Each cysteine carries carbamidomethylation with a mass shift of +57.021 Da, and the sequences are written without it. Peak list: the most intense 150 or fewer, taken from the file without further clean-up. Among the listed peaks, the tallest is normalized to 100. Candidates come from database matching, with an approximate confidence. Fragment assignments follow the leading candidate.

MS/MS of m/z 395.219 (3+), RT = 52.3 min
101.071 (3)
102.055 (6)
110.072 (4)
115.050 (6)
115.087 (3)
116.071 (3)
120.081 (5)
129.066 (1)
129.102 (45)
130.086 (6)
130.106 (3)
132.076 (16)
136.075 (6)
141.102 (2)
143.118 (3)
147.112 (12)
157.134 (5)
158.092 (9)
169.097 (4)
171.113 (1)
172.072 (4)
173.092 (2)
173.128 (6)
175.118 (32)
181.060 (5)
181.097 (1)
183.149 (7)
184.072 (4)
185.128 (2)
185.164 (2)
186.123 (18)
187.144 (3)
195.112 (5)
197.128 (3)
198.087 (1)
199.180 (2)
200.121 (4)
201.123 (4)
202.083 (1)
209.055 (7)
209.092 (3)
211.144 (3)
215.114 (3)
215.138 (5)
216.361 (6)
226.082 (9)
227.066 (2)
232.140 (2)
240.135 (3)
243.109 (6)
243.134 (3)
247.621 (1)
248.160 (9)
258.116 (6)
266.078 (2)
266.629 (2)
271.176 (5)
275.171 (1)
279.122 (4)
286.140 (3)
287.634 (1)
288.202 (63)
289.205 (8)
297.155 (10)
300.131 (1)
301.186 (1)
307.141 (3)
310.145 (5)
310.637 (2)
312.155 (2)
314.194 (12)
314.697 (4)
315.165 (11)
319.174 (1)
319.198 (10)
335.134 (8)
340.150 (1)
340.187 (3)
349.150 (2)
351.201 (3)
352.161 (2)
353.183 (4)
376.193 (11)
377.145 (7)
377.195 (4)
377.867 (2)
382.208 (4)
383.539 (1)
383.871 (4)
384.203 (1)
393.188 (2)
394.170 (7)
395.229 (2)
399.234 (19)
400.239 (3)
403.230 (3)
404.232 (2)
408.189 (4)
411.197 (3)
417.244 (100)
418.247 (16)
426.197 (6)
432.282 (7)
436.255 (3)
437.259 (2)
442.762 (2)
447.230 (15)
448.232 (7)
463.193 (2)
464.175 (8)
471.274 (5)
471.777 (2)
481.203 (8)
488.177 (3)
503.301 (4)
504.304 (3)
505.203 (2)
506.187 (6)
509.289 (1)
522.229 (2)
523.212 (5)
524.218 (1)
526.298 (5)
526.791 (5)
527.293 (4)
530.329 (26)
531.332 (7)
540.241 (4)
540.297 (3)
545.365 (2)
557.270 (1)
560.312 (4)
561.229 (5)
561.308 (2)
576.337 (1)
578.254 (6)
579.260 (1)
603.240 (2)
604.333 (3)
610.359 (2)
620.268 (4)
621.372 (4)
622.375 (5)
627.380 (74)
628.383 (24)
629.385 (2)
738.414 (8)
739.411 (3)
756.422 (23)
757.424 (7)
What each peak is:
y1 +R	175.12
y2 +L	288.20
y3 +E	417.24
y4 +L	530.33
y5 +P	627.38
y5++	314.19
y6 +E	756.42
y7++ +K	442.76
y8++ +G	471.27
b2 +NQ	243.11
b3 +G	300.13
b5 +KE	557.27
y1-NH3	158.09
y2-NH3	271.18
y3-H2O	399.23
y3-H2O++	200.12
y5-NH3	610.36
y6-H2O	738.41
y9-H2O++	526.30
y9-NH3++	526.79
b2-NH3	226.08
b4-NH3	411.20
b5-NH3	540.24
a2	215.11
internal-PL-CO	183.15
internal-GK	186.12
internal-PL	211.14
internal-LE-CO	215.14
internal-LE	243.13
internal-GKE-H2O	297.16
internal-GKE	315.17
internal-EPL	340.19
imm(Q)	101.07
imm(E)	102.06
y2 isotope	289.21
y5++ isotope	314.70
y3-H2O isotope	400.24
y3 isotope	418.25
y8++ isotope	471.78
y9-NH3++ isotope	527.29
y4 isotope	531.33
y5 isotope	628.38
y5 2nd isotope	629.39
y6-H2O isotope	739.41
y6 isotope	757.42
Candidate: NQGKEPLELR - confident
PTMs: none
Cleavages seen: 8 of 9
Order not fixed by the main ion series: N1-Q2

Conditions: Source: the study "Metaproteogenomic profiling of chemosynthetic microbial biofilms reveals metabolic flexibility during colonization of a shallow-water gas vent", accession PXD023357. Proteolysis: trypsin.